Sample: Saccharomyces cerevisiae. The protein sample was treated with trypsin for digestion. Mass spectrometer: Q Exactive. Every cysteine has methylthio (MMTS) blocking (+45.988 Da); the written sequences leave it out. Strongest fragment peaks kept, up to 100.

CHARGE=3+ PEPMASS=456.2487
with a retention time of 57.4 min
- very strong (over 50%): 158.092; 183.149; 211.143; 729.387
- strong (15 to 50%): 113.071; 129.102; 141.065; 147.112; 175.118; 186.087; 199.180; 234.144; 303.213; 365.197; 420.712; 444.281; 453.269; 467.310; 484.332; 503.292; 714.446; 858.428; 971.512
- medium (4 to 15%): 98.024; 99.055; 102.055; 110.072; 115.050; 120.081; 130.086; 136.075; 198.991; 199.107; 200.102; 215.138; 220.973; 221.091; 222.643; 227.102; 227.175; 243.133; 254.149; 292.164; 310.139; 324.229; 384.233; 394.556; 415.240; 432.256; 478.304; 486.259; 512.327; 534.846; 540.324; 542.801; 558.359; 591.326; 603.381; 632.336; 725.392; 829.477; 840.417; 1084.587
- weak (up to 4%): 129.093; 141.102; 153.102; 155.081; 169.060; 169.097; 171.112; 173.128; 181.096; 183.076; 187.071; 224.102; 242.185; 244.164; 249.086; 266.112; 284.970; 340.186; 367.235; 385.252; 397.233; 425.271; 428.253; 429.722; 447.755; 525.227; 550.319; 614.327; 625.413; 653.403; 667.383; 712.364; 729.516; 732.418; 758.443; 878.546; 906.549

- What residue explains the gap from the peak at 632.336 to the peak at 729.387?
  Delta = 97.051; match: proline (P) (residue mass 97.053).

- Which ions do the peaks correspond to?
  m/z 729.387: y_6
m/z 158.092: a_2
m/z 365.197: y_6^2+
m/z 858.428: y_7
m/z 971.512: y_8
m/z 420.712: y_7-H2O^2+
m/z 186.087: b_2
m/z 453.269: int PLIE
m/z 503.292: y_4
m/z 175.118: y_1
m/z 303.213: y_2
m/z 632.336: y_5
m/z 324.229: int PLI
m/z 394.556: y_10^3+
m/z 542.801: y_9^2+
m/z 591.326: y_10^2+
m/z 102.055: immonium E
m/z 1084.587: y_9
m/z 486.259: y_8^2+
m/z 840.417: y_7-H2O
m/z 432.256: y_3
m/z 169.060: b_2-NH3
m/z 550.319: int PLIEP
m/z 266.112: b_3-NH3
m/z 614.327: y_5-H2O
m/z 429.722: y_7^2+
m/z 712.364: y_6-NH3
m/z 340.186: int IEP

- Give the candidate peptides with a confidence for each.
    NAPLIEPEAEKR (99%)